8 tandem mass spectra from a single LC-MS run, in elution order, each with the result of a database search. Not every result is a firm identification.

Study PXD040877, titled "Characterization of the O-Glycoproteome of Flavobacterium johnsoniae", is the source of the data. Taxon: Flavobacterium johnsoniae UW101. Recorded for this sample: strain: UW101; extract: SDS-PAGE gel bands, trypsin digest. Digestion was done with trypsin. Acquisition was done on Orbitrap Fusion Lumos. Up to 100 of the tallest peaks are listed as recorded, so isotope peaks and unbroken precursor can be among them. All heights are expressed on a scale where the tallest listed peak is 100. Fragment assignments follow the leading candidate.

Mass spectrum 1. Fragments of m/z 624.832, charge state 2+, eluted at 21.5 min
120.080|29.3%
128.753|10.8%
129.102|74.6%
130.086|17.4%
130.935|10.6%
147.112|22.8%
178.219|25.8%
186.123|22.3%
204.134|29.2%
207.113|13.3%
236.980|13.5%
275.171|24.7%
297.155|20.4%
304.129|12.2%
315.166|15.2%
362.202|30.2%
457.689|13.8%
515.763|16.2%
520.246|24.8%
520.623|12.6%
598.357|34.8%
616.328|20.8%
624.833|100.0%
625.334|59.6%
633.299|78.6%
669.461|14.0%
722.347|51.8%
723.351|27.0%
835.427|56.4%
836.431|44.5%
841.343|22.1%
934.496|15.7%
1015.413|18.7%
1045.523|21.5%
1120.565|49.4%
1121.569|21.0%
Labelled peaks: 147.112 -> y1 +K; 204.134 -> y2 +G; 275.171 -> y3 +A; 362.202 -> y4 +S; 722.347 -> y7 +AW[Oxidation]S; 835.427 -> y8 +I; 934.496 -> y9 +V; 1120.565 -> y11 +GE; 186.123 -> b2 +KG; 315.166 -> b3 +E; 598.357 -> b6 +VIA; 1045.523 -> b10; 129.102 -> y1-18; 130.086 -> y1-17; 633.299 -> y6-18; 297.155 -> b3-18; 624.833 -> prec(2+); 625.334 -> prec(2+) M+1; 723.351 -> y7 M+1; 836.431 -> y8 M+1; 1121.569 -> y11 M+1
Candidates:
1) KGEVIAW[Oxidation]SSAGK | 0.75

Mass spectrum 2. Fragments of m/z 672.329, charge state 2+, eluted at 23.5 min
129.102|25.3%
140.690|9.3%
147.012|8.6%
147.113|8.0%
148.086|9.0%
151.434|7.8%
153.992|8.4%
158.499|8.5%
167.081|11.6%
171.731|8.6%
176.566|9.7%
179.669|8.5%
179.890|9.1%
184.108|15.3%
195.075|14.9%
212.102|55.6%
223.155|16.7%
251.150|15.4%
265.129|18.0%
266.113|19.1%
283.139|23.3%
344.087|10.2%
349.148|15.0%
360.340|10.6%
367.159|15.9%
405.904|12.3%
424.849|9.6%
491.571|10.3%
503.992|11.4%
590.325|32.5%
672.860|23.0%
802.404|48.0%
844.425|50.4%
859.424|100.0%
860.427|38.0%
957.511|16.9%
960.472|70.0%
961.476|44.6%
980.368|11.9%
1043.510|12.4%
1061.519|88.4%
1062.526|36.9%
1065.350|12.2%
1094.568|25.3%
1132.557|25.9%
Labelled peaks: 590.325 -> y6; 802.404 -> y8 +PD; 859.424 -> y9 +G; 960.472 -> y10 +T; 1061.519 -> y11 +T; 1132.557 -> y12 +A; 212.102 -> b2 +NP; 283.139 -> b3 +A; 1043.510 -> y11-18; 195.075 -> b2-17; 265.129 -> b3-18; 266.113 -> b3-17; 367.159 -> b4-17; 184.108 -> a2; 860.427 -> y9 M+1; 961.476 -> y10 M+1; 1062.526 -> y11 M+1
Candidates:
1) NPATTGPDVTTGGR | 0.90
Calculated mass: 1342.6477 Da
Explained intensity: 63%
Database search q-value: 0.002
Organism: Flavobacterium johnsoniae

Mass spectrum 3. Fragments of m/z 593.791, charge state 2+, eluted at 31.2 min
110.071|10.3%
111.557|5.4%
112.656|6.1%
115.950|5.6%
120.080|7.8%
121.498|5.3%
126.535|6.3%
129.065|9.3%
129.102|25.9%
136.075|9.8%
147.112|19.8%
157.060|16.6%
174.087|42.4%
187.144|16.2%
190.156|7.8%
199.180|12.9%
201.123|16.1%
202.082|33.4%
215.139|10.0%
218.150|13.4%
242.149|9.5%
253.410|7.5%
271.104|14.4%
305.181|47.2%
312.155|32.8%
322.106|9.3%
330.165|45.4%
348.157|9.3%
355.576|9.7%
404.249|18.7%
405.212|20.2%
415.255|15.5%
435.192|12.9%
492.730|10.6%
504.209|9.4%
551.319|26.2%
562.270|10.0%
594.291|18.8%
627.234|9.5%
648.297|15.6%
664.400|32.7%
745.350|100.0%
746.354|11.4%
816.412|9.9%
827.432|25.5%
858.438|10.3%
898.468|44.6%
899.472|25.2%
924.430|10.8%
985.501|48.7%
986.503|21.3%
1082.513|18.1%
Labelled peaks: 147.112 -> y1 +K; 218.150 -> y2 +A; 305.181 -> y3 +S; 404.249 -> y4 +V; 551.319 -> y5 +F; 664.400 -> y6 +L; 827.432 -> y7 +M[Dioxidation]; 898.468 -> y8 +A; 985.501 -> y9 +S; 202.082 -> b2 +NS; 129.102 -> y1-18; 201.123 -> y2-17; 405.212 -> y7-18(2+); 271.104 -> b3-18; 174.087 -> a2; 322.106 -> SAM[Dioxidation] internal; 348.157 -> AM[Dioxidation]L internal; 435.192 -> SAM[Dioxidation]L internal; 120.080 -> F immonium; 899.472 -> y8 M+1; 986.503 -> y9 M+1
Candidates:
1) NSSAM[Dioxidation]LFVSAK | 0.90
Calculated mass: 1185.5700 Da
Explained intensity: 52%
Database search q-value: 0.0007
Organism: Flavobacterium johnsoniae

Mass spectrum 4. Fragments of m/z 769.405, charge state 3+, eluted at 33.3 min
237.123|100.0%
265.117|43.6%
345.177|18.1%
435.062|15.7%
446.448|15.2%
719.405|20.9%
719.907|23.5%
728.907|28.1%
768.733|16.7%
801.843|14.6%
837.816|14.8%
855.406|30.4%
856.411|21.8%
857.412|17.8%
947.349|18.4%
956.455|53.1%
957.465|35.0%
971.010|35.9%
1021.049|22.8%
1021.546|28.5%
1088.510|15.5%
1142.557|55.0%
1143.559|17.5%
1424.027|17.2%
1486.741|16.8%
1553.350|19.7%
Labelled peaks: 855.406 -> y8; 956.455 -> y9 +T; 1142.557 -> y11 +SV; 971.010 -> y19(2+); 265.117 -> b2 +TY; 719.405 -> b7; 237.123 -> a2; 768.733 -> prec(3+); 345.177 -> SEK internal; 856.411 -> y8 M+1; 857.412 -> y8 M+2; 957.465 -> y9 M+1; 1143.559 -> y11 M+1
Candidates:
1) TYVGGKLVSEKSVTGSFGQGFR via the M+2 peak | 0.90
Calculated mass: 2303.1910 Da
Explained intensity: 65%
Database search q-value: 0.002
Organism: Flavobacterium johnsoniae

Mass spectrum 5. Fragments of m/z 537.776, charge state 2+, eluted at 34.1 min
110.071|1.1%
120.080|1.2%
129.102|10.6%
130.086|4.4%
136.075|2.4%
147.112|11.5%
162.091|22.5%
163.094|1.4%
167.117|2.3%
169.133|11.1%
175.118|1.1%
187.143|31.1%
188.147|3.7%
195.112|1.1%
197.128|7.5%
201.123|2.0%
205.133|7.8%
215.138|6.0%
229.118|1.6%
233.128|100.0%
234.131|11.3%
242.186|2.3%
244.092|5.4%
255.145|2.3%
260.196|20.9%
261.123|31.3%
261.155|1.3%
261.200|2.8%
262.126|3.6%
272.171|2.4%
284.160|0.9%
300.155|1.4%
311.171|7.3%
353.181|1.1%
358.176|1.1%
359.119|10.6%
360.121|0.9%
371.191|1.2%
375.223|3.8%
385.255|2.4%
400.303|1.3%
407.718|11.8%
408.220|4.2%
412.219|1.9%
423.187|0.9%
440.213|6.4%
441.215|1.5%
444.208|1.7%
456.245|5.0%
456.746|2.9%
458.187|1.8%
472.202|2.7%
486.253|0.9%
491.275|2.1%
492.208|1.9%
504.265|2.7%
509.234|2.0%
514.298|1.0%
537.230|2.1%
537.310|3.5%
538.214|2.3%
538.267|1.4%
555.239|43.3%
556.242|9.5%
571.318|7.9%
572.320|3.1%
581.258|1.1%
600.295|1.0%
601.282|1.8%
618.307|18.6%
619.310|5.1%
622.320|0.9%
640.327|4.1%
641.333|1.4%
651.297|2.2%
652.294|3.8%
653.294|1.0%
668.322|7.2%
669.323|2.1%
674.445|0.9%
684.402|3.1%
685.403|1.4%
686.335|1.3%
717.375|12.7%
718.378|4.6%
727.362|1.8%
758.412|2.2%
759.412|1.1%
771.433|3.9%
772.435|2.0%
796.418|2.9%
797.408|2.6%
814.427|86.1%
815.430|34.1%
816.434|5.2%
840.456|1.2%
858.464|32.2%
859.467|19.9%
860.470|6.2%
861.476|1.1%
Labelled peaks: 147.112 -> y1 +K; 260.196 -> y2 +I; 375.223 -> y3 +D; 504.265 -> y4 +E; 618.307 -> y5 +N; 717.375 -> y6 +V; 814.427 -> y7 +P; 407.718 -> y7(2+); 261.123 -> b2 +[Delta:H(2)C(2)]-YA; 358.176 -> b3 +P; 129.102 -> y1-18; 130.086 -> y1-17; 242.186 -> y2-18; 486.253 -> y4-18; 600.295 -> y5-18; 601.282 -> y5-17; 796.418 -> y7-18; 797.408 -> y7-17; 162.091 -> a1; 233.128 -> a2; 169.133 -> PV-28 internal; 197.128 -> PV internal; 201.123 -> DI-28 internal; 229.118 -> DI internal; 244.092 -> NE internal; 311.171 -> PVN internal; 359.119 -> NED internal; 440.213 -> PVNE internal; 458.187 -> VNED internal; 472.202 -> NEDI internal; 555.239 -> PVNED internal; 668.322 -> PVNEDI internal; 136.075 -> Y immonium; 163.094 -> a1 M+1; 234.131 -> a2 M+1; 261.200 -> y2 M+1; 262.126 -> b2 M+1; 360.121 -> NED internal M+1; 408.220 -> y7(2+) M+1; 441.215 -> PVNE internal M+1; 556.242 -> PVNED internal M+1; 619.310 -> y5 M+1; 669.323 -> PVNEDI internal M+1; 718.378 -> y6 M+1; 815.430 -> y7 M+1; 816.434 -> y7 M+2
Candidates:
1) [Delta:H(2)C(2)]-YAPVNEDIK | 0.75

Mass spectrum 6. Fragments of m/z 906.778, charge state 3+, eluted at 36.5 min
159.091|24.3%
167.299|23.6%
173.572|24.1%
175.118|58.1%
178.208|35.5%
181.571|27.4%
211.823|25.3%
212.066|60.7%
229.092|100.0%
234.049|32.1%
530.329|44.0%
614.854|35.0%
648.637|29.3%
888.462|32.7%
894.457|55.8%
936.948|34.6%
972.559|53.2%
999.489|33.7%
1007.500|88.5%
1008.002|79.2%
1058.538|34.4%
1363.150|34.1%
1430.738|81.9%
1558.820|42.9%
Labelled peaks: 175.118 -> y1 +R; 530.329 -> y4 +EIL; 972.559 -> y7 +WQK; 1430.738 -> y12; 1558.820 -> y13 +K; 894.457 -> y15(2+) +ND; 1007.500 -> y17(2+) +PE; 229.092 -> b2 +NN; 212.066 -> b2-17; 159.091 -> W immonium; 1008.002 -> y17(2+) M+1
Candidates:
1) NNLNFTPENDKGANTDWQKEILR via the M+1 peak | 0.90
Calculated mass: 2716.3205 Da
Explained intensity: 63%
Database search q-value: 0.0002
Organism: Flavobacterium johnsoniae

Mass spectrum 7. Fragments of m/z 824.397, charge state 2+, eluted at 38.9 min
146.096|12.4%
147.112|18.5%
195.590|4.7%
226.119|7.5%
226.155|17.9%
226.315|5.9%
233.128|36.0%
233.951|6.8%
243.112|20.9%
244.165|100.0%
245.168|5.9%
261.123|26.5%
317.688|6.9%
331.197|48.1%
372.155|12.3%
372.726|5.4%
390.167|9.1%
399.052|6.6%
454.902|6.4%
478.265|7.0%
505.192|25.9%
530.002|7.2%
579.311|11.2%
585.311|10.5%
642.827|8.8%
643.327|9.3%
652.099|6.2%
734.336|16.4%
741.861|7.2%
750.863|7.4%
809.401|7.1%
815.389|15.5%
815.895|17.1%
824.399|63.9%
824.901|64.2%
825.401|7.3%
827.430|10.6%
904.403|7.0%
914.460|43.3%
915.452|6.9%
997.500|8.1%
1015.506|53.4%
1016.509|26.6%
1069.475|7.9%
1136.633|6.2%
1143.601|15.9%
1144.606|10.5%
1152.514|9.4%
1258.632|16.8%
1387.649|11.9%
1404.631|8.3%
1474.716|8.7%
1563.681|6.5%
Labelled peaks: 147.112 -> y1 +K; 244.165 -> y2 +P; 331.197 -> y3 +S; 478.265 -> y4 +F; 579.311 -> y5 +T; 827.430 -> y7 +TF; 914.460 -> y8 +S; 1015.506 -> y9 +T; 1143.601 -> y10 +K; 1258.632 -> y11 +D; 1474.716 -> y13 +SE; 261.123 -> b2 +[Delta:H(2)C(2)]-FS; 390.167 -> b3 +E; 505.192 -> b4 +D; 734.336 -> b6 +KT; 1069.475 -> b9 +STF; 1404.631 -> b12 +TFS; 226.155 -> y2-18; 997.500 -> y9-18; 243.112 -> b2-18; 372.155 -> b3-18; 904.403 -> b8-18; 1152.514 -> b10-18; 146.096 -> a1; 233.128 -> a2; 815.389 -> prec-18(2+); 824.399 -> prec(2+); 245.168 -> y2 M+1; 815.895 -> prec-18(2+) M+1; 824.901 -> prec(2+) M+1; 825.401 -> prec(2+) M+2; 1016.509 -> y9 M+1; 1144.606 -> y10 M+1
Candidates:
1) [Delta:H(2)C(2)]-FSEDKTSTFTFSPK | 0.80

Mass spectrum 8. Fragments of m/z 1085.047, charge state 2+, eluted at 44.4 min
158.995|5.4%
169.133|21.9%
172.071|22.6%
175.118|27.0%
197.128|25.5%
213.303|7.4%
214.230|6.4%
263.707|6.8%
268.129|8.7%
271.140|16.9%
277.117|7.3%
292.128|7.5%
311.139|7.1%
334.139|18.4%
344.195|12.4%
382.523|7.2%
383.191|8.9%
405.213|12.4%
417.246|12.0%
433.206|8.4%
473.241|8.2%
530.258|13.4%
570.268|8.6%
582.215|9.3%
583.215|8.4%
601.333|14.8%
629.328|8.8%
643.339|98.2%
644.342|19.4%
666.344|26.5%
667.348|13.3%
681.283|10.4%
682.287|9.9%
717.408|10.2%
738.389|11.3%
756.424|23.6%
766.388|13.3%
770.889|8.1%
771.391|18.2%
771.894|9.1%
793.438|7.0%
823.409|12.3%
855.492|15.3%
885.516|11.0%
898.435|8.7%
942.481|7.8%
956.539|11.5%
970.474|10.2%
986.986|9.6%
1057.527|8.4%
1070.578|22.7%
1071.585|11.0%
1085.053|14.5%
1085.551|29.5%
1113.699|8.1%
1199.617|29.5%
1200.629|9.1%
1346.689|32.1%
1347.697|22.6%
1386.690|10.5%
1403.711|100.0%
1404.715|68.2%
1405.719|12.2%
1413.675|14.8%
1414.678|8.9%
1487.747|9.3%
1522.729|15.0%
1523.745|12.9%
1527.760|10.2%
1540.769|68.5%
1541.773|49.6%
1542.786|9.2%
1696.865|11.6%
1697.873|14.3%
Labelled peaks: 175.118 -> y1 +R; 417.246 -> y3 +LE; 643.339 -> y5 +PE; 756.424 -> y6 +I; 855.492 -> y7 +V; 956.539 -> y8 +T; 1070.578 -> y9 +N; 1199.617 -> y10 +E; 1346.689 -> y11 +F; 1403.711 -> y12 +G; 1540.769 -> y13 +H; 770.889 -> y13(2+); 1696.865 -> y15 +GV; 986.986 -> y17(2+) +FE; 197.128 -> b2 +PV; 344.195 -> b3 +F; 473.241 -> b4 +E; 530.258 -> b5 +G; 629.328 -> b6 +V; 766.388 -> b7 +H; 823.409 -> b8 +G; 970.474 -> b9 +F; 1413.675 -> b13; 1386.690 -> y12-17; 169.133 -> a2; 601.333 -> a6; 738.389 -> a7; 942.481 -> a9; 1085.053 -> prec(2+); 277.117 -> FE internal; 334.139 -> FEG internal; 433.206 -> VFEG internal; 644.342 -> y5 M+1; 1071.585 -> y9 M+1; 1085.551 -> prec(2+) M+1; 1200.629 -> y10 M+1; 1347.697 -> y11 M+1; 1404.715 -> y12 M+1; 1405.719 -> y12 M+2; 1414.678 -> b13 M+1; 1541.773 -> y13 M+1; 1542.786 -> y13 M+2; 1697.873 -> y15 M+1
Candidates:
1) PVFEGVHGFENTVIPELER | 0.99
Calculated mass: 2168.0902 Da
Explained intensity: 74%
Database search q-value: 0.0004
Organism: Flavobacterium johnsoniae